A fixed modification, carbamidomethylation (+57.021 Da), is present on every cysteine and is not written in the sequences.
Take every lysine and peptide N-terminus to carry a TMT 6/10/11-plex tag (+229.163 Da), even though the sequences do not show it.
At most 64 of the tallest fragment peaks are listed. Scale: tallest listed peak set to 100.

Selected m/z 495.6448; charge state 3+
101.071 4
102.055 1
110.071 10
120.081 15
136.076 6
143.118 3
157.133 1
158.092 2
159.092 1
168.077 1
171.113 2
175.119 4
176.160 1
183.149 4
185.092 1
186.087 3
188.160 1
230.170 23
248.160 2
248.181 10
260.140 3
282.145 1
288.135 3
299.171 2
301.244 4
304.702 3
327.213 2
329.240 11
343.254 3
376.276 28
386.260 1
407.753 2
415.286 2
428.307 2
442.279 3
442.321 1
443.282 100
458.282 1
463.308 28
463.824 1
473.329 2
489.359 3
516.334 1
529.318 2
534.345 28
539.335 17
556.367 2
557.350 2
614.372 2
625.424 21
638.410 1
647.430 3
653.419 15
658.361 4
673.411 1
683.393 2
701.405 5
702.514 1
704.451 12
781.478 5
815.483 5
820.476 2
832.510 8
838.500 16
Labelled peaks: 101.071 -> imm. Q, 143.118 -> GL-CO internal, 158.092 -> QG-CO internal, 171.113 -> GL internal, 186.087 -> QG internal, 230.170 -> cleaved tag, 299.171 -> IQG internal, 301.244 -> a1, 329.240 -> b1, 376.276 -> y1, 407.753 -> y6-H2O++, 415.286 -> a2, 443.282 -> b2, 463.308 -> y2, 516.334 -> y3-H2O, 534.345 -> y3, 625.424 -> a4, 647.430 -> y4, 653.419 -> b4, 704.451 -> y5, 781.478 -> b5, 815.483 -> y6-NH3, 832.510 -> y6, 838.500 -> b6
Match: VNPIQGLASK
Posterior probability: 0.99
Formula: C61[13C]8H119N15[15N]2O18 | Monoisotopic mass: 1483.9128 Da | Mass error: -0.2 ppm | Bond coverage: 8 of 9 | Protein's organism: Homo sapiens | Neutral mass: 1483.913 Da | Order taken from the database: P3-I4

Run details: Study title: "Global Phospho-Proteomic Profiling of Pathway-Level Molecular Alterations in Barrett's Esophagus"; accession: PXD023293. Organism of origin: Homo sapiens. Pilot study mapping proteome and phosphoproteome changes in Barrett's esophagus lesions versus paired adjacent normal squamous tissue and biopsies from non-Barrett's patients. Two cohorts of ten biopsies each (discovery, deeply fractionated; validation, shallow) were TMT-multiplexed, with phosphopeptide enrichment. Experimental condition: material: esophageal biopsy; multiplexed: Barrett's esophagus, paired adjacent normal and non-Barrett's control biopsies. Digestion of the proteins employed trypsin. Spectra from Q Exactive HF-X. Note that fragments of known charge are reported as if singly charged.